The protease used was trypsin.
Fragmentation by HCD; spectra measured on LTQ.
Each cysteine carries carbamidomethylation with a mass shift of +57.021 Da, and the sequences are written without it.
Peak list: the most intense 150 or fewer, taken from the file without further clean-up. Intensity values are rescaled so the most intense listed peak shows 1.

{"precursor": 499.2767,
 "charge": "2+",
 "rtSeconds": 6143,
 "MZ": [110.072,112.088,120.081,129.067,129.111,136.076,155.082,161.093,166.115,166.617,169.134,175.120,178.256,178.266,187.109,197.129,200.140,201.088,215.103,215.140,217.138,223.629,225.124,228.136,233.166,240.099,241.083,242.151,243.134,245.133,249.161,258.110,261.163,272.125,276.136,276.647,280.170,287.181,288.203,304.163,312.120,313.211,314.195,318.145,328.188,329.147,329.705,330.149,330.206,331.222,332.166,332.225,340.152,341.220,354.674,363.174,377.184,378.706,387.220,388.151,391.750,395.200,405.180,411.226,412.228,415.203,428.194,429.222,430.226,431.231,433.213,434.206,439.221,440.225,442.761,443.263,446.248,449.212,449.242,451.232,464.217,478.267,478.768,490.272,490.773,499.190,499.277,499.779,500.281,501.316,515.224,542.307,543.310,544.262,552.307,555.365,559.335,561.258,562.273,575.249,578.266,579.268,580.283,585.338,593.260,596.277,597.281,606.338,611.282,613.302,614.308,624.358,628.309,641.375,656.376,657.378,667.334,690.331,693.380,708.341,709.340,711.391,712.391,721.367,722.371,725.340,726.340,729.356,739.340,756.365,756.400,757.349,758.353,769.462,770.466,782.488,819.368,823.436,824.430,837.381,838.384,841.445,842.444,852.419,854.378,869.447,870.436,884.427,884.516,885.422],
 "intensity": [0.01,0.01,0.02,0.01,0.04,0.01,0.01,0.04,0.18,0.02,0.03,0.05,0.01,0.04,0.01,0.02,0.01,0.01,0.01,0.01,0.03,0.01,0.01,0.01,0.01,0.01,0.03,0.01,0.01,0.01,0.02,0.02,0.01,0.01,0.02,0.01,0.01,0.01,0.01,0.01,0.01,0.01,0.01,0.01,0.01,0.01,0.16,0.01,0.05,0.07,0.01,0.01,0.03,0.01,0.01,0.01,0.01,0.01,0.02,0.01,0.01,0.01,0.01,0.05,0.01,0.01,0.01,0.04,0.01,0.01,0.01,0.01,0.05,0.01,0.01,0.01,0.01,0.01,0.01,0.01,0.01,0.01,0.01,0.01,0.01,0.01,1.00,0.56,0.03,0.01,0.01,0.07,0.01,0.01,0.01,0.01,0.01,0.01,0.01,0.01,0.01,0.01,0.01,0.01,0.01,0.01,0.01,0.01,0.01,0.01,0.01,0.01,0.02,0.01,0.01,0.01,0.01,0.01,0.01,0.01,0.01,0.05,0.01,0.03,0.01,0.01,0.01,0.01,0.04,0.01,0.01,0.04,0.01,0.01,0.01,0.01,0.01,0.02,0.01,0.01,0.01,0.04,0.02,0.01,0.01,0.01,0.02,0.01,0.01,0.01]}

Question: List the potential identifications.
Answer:
1. [-17.0265]-QLDVLDRR 0.99

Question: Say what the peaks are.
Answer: 499.277 = precursor 2+ | 499.779 = precursor 2+ isotope | 329.705 = y5 2+ | 331.222 = y2 | 542.307 = y4-NH3 | 175.120 = y1 | 330.206 = y5 2+ isotope | 411.226 = a4 | 439.221 = b4 | 429.222 = y3-NH3 | 340.152 = b3 | 500.281 = precursor 2+ 2nd isotope | 197.129 = a2 | 387.220 = y6 2+ | 823.436 = b7 | 314.195 = y2-NH3 | 543.310 = y4-NH3 isotope | 490.272 = precursor-H2O 2+ | 280.170 = y4 2+ | 225.124 = b2 | 552.307 = b5 | 440.225 = b4 isotope | 412.228 = a4 isotope | 112.088 = imm. R-NH3 | 332.225 = y2 isotope | 641.375 = y5-NH3 | 490.773 = precursor-H2O 2+ isotope | 313.211 = y2-H2O | 667.334 = b6 | 446.248 = y3 | 378.706 = y6-NH3 2+ | 328.188 = internal LDV | 559.335 = y4 | 756.400 = y6-NH3 | 430.226 = y3-NH3 isotope

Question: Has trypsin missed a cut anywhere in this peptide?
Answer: Yes: after R7 (1 in all).

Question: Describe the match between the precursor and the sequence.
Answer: The error is +3.6 ppm, given a calculated m/z of 499.2749.

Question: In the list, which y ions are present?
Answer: y1, y2, y3, y4, y5 and y6.